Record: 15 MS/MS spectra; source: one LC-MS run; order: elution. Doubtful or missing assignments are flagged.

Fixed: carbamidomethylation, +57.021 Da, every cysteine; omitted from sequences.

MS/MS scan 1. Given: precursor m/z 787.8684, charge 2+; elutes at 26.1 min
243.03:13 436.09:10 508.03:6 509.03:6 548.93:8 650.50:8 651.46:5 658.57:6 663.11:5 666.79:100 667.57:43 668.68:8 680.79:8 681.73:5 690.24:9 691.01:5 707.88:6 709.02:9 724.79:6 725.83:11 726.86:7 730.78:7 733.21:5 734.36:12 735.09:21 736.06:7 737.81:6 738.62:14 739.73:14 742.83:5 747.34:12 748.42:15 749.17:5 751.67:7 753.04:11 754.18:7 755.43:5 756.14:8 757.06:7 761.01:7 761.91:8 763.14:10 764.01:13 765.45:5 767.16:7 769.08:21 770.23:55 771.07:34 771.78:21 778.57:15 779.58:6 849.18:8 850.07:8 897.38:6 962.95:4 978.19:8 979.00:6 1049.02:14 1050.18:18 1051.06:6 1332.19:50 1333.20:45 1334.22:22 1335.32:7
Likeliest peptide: NQPSVAENGEISDSK (very high, 99%)
Formula: C63H103N19O28 | Error: +0.2 ppm | Explained intensity: 40% | Backbone bonds with an ion: 9 of 14 | Order not fixed by the main ion series: P3-V5, S12-K15
What each peak is: y13^2+ at 666.79; y13 at 1332.19; y13 isotope at 1333.20; y7 at 735.09; prec-18^2+ at 778.57; y10 at 1049.02; b2 at 243.03; y4 at 436.09; b7-17 at 709.02; y5 at 548.93; y8 at 849.18; y9 at 978.19; y14^2+ at 730.78; y7 isotope at 736.06; b5-17 at 509.03; b9 at 897.38; y9 isotope at 979.00; b5-18 at 508.03

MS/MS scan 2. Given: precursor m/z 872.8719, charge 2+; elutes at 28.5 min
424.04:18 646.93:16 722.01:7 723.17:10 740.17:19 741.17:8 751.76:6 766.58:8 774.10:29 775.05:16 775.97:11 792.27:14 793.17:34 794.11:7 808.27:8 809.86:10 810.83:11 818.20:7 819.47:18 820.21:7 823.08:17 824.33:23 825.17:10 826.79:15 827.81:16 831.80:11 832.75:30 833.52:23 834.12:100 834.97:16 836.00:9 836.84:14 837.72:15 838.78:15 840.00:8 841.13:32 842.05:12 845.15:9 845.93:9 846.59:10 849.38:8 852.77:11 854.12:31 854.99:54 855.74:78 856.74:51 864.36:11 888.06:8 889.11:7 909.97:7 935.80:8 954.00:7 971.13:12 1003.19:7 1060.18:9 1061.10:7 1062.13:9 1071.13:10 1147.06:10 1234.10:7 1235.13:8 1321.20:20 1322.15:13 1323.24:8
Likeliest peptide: M[+15.9949]YLSSSGDNPSNDDVK (high, 90%)
Formula: C70H109N19O31S | Error: +2.0 ppm | Explained intensity: 15% | Backbone bonds with an ion: 6 of 15 | Order not fixed by the main ion series: M1-L3, P10-K16
What each peak is: y7 at 774.10; y13 at 1321.20; b3 at 424.04; y7 isotope at 775.05; y13 isotope at 1322.15; b9 at 971.13; y11 at 1147.06; y10 at 1060.18; y8 at 888.06; y9 at 1003.19; b9-17 at 954.00; y10 isotope at 1061.10

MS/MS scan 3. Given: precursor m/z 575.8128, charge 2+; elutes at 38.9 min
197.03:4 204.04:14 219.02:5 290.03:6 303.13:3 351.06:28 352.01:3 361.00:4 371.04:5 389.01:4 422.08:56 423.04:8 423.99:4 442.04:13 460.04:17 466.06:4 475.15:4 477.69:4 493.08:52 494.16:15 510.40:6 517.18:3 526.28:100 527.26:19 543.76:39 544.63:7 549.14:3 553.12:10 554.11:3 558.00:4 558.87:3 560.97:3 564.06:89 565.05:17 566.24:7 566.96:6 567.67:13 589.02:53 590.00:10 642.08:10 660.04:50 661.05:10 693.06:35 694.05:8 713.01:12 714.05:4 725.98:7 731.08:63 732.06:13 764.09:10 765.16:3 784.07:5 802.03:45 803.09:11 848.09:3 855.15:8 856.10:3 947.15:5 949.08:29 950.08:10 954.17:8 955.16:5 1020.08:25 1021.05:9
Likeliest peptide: VPVEM[+15.9949]IYVGK (high, 90%)
Formula: C53H87N11O15S | Error: +0.6 ppm | Explained intensity: 12% | Backbone bonds with an ion: 4 of 9 | Order not fixed by the main ion series: V3-Y7, G9-K10
What each peak is: y9^2+ at 526.28; y2 at 204.04; prec-18^2+ at 566.96; b2 at 197.03; y3 at 303.13

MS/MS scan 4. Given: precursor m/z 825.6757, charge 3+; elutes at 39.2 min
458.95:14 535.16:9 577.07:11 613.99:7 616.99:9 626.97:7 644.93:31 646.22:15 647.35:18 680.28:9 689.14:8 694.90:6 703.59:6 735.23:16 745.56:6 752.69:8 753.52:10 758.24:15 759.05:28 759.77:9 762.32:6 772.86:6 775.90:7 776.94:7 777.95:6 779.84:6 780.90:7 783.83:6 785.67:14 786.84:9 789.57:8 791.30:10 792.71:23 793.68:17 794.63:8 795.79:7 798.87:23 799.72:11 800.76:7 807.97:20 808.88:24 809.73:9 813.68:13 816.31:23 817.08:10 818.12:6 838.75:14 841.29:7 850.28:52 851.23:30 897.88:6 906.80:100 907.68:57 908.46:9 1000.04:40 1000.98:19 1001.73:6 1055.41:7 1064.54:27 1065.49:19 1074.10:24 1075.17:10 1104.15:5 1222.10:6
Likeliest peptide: EAM[+15.9949]EWLDDNQSAEKEDYEEK (high, 90%)
Formula: C103H151N25O44S | Error: -0.6 ppm | Explained intensity: 29% | Backbone bonds with an ion: 6 of 19 | Order not fixed by the main ion series: E1-M3, N9-K20
What each peak is: y15^2+ at 906.80; y14^2+ at 850.28; y16^2+ at 1000.04; y17^2+ at 1064.54; y13^2+ at 792.71; y12^2+ at 735.23; b6-18 at 758.24; b12-18^2+ at 694.90

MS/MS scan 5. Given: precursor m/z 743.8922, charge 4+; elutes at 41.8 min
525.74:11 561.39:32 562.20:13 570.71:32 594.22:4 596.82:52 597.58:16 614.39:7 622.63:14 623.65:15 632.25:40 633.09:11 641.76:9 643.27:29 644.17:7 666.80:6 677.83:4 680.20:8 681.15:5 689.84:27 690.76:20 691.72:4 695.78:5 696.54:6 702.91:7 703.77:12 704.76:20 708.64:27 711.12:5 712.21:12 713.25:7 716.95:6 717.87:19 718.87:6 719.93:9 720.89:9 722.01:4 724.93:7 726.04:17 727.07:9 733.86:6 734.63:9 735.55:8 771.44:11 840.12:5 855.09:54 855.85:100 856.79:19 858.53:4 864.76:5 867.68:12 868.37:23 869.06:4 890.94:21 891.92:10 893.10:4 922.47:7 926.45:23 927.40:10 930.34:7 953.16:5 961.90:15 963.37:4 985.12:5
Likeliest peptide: LASVPAGGGAVAVAAAPAGGGAAAGGAAAEPAKEEK (high, 90%)
Formula: C127H210N38O44 | Error: +1.1 ppm | Explained intensity: 28% | Backbone bonds with an ion: 6 of 35 | Order not fixed by the main ion series: L1-V4, P5-V13, P17-A18, G19-K36
What each peak is: y20^2+ at 855.85; y20^3+ at 570.71; b14^2+ at 561.39; y22^2+ at 926.45; y32^3+ at 868.37; y21^2+ at 890.94; y23^2+ at 961.90; y18^2+ at 771.44

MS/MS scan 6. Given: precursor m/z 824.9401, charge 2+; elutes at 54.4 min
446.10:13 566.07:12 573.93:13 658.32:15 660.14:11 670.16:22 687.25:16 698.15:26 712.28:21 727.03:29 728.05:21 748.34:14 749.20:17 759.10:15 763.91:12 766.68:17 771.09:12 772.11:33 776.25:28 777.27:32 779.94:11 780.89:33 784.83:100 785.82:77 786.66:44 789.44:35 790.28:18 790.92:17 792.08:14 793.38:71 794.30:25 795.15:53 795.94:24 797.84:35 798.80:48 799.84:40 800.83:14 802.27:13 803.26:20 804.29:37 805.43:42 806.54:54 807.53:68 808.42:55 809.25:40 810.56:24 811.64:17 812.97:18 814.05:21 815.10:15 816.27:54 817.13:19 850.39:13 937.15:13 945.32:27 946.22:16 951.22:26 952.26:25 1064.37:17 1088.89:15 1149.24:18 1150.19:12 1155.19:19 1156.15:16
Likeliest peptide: YGLNHITYLIEQGK (high, 90%)
Formula: C76H117N19O22 | Error: +2.2 ppm | Explained intensity: 10% | Backbone bonds with an ion: 5 of 13 | Order not fixed by the main ion series: Y1-L3, N4-H5, L9-K14
What each peak is: b8-17 at 945.32; y8 at 951.22; b6 at 698.15; a6 or y6-17 at 670.16; y9 at 1064.37; y6 at 687.25; b8-17 isotope at 946.22; y11^2+ at 658.32; y7 at 850.39

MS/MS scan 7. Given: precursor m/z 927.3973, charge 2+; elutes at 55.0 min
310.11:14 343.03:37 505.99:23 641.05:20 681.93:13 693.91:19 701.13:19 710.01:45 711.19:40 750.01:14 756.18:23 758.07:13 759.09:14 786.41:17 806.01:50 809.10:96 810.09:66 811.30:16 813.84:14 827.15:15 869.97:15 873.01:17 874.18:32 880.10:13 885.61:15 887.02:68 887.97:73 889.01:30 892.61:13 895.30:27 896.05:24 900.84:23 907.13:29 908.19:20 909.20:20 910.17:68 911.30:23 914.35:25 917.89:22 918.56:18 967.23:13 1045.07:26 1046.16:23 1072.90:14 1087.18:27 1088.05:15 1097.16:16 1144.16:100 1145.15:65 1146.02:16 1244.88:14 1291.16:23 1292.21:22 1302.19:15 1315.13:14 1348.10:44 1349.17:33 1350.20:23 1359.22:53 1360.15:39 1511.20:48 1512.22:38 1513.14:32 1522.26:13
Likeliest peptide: NEVYGFGYDPATDDYK (very high, 99%)
Formula: C84H112N18O30 | Error: +0.5 ppm | Explained intensity: 44% | Backbone bonds with an ion: 9 of 15 | Order not fixed by the main ion series: N1-E2, Y8-D9, P10-A11, T12-D14, Y15-K16
What each peak is: y10 at 1144.16; y7 at 809.10; y10 isotope at 1145.15; y14^2+ at 806.01; y13 at 1511.20; b6 at 710.01; y12 at 1348.10; y13 isotope at 1512.22; b3 at 343.03; y12 isotope at 1349.17; y8-17 at 907.13; y9 at 1087.18; b9 at 1045.07; y13^2+ at 756.18; y11 at 1291.16; b4 at 505.99; y11 isotope at 1292.21; y5 at 641.05; y8-17 isotope at 908.19; y9 isotope at 1088.05; y2 at 310.11; b7-17 at 750.01; a6 at 681.93

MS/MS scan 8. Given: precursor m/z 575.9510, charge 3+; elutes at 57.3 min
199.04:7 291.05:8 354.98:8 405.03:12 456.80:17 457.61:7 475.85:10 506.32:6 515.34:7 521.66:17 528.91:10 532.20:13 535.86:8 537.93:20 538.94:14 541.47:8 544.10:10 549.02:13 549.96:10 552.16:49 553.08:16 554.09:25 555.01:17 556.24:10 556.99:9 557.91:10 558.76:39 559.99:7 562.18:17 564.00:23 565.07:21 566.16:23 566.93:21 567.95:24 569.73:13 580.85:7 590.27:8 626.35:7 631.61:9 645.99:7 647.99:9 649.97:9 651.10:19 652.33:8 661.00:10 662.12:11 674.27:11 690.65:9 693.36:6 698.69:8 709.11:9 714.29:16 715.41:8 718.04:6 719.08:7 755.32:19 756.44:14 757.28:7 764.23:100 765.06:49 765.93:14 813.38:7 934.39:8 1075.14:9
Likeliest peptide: VVVGDTLEDM[+15.9949]VFNSGK (very high, 99%)
Formula: C74H120N18O27S | Error: +1.2 ppm | Explained intensity: 23% | Backbone bonds with an ion: 6 of 15 | Order not fixed by the main ion series: V3-L7, D9-V11, S14-K16
What each peak is: y14^2+ at 764.23; y5 at 552.16; y9^2+ at 521.66; y5 isotope at 553.08; y4 at 405.03; y3 at 291.05; b2 at 199.04; b8 at 813.38

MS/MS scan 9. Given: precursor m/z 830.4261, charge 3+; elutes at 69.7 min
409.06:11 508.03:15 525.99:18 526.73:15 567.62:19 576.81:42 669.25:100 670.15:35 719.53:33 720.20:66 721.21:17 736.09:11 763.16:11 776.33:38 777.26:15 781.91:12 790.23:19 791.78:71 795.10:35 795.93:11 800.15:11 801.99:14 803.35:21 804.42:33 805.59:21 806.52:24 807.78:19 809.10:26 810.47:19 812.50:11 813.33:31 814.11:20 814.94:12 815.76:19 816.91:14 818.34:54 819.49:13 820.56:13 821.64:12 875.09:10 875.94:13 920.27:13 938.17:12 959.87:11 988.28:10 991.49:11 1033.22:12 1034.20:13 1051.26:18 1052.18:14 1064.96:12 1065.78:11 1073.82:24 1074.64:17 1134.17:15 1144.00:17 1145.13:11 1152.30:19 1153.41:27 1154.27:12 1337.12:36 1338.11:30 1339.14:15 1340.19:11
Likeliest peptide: IASAPSNVVVLTPDNFQEVVM[+15.9949]DK (high, 90%)
Formula: C109H177N27O37S | Error: +1.8 ppm | Explained intensity: 27% | Backbone bonds with an ion: 8 of 22 | Order not fixed by the main ion series: I1-A2, S3-V8, P13-F16, Q17-V19, M21-K23
What each peak is: y11^2+ at 669.25; y12^2+ at 720.20; b12^2+ at 576.81; y13^2+ at 776.33; b16-18^2+ at 804.42; b16^2+ at 813.33; y21^2+ at 1153.41; y15^2+ at 875.94; y3 at 409.06; b19^2+ at 991.49

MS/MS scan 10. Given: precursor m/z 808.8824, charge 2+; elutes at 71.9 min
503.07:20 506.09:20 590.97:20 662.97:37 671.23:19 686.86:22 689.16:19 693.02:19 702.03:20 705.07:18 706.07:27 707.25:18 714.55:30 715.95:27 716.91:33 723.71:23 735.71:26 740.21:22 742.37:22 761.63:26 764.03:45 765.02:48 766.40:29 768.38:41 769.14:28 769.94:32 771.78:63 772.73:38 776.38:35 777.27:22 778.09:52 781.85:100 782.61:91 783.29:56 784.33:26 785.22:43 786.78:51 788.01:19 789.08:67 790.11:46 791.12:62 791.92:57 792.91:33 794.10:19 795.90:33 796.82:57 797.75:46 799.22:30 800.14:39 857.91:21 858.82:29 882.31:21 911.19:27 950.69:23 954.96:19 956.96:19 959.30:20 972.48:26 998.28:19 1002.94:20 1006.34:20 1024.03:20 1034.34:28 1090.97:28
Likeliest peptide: NAFLM[+15.9949]LFTCAQER (high, 90%)
Formula: C70H109N19O21S2 | Error: +1.0 ppm | Explained intensity: 3% | Backbone bonds with an ion: 1 of 12 | Order not fixed by the main ion series: N1-C9, A10-R13
What each peak is: prec-18^2+ at 800.14; y4 at 503.07

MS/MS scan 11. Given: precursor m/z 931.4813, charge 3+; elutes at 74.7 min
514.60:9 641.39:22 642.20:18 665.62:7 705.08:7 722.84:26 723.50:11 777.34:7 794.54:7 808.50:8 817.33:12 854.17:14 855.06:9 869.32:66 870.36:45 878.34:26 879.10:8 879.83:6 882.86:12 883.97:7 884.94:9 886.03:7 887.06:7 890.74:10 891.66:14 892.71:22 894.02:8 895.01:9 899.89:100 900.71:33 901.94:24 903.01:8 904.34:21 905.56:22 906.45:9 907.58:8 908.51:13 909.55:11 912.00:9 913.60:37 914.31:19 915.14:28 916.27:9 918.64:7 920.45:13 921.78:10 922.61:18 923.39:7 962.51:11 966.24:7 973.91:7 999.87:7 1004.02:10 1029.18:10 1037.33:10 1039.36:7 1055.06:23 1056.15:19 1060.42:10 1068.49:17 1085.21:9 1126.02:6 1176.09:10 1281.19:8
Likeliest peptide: ALQTEDPNWPPVYPVGPIIQSAQSGK (high, 90%)
Formula: C127H194N32O39 | Error: +1.4 ppm | Explained intensity: 26% | Backbone bonds with an ion: 3 of 25 | Order not fixed by the main ion series: A1-N8, W9-V12, Y13-G16, P17-K26
What each peak is: b8 at 869.32; b8 isotope at 870.36; y9-18 at 913.60; y14^2+ at 722.84; y13^2+ or b6-17 at 641.39; b17-18^2+ at 922.61; y20^2+ or y11-17 at 1068.49; b16^2+ at 882.86; y18^2+ at 962.51

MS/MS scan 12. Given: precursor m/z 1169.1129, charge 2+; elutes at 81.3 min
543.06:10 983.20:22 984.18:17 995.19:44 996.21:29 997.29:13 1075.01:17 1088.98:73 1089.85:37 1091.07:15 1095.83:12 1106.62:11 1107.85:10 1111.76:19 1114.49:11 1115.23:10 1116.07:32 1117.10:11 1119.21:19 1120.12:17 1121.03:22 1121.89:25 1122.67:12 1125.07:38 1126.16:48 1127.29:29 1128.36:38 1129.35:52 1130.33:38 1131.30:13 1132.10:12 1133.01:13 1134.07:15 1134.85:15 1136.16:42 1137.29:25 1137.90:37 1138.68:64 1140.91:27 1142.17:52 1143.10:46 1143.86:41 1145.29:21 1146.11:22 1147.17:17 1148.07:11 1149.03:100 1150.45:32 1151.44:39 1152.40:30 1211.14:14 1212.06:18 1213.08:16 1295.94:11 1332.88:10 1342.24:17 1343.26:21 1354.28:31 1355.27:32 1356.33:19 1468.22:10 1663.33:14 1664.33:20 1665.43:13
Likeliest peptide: EGQVM[+15.9949]LPVLPYVPLSPDVPDR (low, 60%) or something else (low, 40%)
What each peak is: b5-18 at 543.06

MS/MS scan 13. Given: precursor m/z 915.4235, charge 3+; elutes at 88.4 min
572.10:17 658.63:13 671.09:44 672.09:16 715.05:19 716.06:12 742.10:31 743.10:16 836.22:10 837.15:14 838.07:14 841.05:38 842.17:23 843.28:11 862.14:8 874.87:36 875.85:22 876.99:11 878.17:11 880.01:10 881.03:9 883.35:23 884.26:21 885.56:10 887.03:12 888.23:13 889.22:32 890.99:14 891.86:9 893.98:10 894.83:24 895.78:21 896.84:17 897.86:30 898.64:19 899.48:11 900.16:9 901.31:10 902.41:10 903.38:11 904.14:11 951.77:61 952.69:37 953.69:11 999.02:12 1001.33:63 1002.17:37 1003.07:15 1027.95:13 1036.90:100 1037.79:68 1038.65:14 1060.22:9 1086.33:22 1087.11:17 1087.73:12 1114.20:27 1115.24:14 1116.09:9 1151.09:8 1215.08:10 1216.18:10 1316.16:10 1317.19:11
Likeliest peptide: DDVELVAVNDPFITTDYM[+15.9949]TYMFK at M+1 (high, 90%)
Formula: C124H183N25O41S2 | Explained intensity: 37% | Backbone bonds with an ion: 9 of 22 | Order not fixed by the main ion series: D1-L5, P11-F12, I13-T15, D16-Y17, M18-K23
What each peak is: y17^2+ at 1036.90; y16^2+ at 1001.33; y15^2+ at 951.77; b6 at 671.09; b7 at 742.10; y8 at 1114.20; y14^2+ at 894.83; y18^2+ at 1086.33; y11^2+ at 715.05; b5 at 572.10; b7 isotope at 743.10; y13^2+ at 837.15; y8 isotope at 1115.24; b18^2+ or y17-18^2+ at 1027.95; y6 at 836.22

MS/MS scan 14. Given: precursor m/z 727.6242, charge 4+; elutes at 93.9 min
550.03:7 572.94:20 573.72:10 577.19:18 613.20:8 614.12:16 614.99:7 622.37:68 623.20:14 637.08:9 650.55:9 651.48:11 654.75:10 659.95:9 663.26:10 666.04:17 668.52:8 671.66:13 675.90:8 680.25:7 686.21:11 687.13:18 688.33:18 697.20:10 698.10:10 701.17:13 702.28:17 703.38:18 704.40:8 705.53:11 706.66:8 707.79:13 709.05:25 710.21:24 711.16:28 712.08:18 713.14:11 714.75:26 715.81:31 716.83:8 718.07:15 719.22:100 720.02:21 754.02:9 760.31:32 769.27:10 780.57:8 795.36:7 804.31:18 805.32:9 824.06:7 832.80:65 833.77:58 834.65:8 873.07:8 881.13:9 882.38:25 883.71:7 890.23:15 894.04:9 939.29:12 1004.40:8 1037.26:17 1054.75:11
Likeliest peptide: SAGITSDVAASALVGASNVLGTAVASSLM[+15.9949]DR (high, 90%)
Formula: C120H207N35O46S | Error: +0.7 ppm | Explained intensity: 19% | Backbone bonds with an ion: 5 of 30 | Order not fixed by the main ion series: S1-A12, A16-V24, A25-R31
What each peak is: b14^2+ at 622.37; y17^2+ at 832.80; y18^2+ at 882.38; y16^2+ at 804.31; y19^2+ at 939.29; y7 at 795.36; y17-18^2+ at 824.06

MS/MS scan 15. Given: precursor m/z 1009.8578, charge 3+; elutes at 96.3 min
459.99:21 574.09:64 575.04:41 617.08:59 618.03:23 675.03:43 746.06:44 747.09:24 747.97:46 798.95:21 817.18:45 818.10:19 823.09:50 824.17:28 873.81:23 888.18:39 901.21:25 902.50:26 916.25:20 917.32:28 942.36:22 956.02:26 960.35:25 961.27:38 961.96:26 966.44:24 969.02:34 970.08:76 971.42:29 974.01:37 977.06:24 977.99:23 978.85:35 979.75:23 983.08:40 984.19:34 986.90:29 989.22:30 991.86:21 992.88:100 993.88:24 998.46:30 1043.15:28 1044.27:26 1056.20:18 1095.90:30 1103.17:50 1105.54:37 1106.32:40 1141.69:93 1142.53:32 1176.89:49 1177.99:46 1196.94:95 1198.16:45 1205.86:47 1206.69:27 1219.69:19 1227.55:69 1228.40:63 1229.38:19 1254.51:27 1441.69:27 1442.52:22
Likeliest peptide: FLQLDPSSPGSLGIAISEAVEVAATNPDTK (high, 90%)
Formula: C133H215N33O47 | Error: +2.2 ppm | Explained intensity: 34% | Backbone bonds with an ion: 11 of 29 | Order not fixed by the main ion series: F1-D5, P6-S8, P9-I16, S17-A19, P27-K30
What each peak is: b23^2+ at 1141.69; b25^2+ at 1227.55; y5 at 574.09; b5 at 617.08; b24^2+ at 1176.89; y25^2+ at 1205.86; y8 at 817.18; y7 at 746.06; y6 at 675.03; b22^2+ at 1106.32; b8 at 888.18; y26-18^2+ at 1254.51; y7 isotope at 747.09; b5 isotope at 618.03; b19^2+ at 942.36; b20^2+ at 991.86; y4 at 459.99; b16^2+ at 798.95; y9 at 916.25; y8 isotope at 818.10; b21^2+ at 1056.20

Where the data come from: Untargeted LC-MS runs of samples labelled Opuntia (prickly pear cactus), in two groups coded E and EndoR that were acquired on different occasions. Proteolysis: trypsin. For these spectra the fragmentation method was CID. Low-resolution MS/MS; allow 0.5 m/z on fragment masses.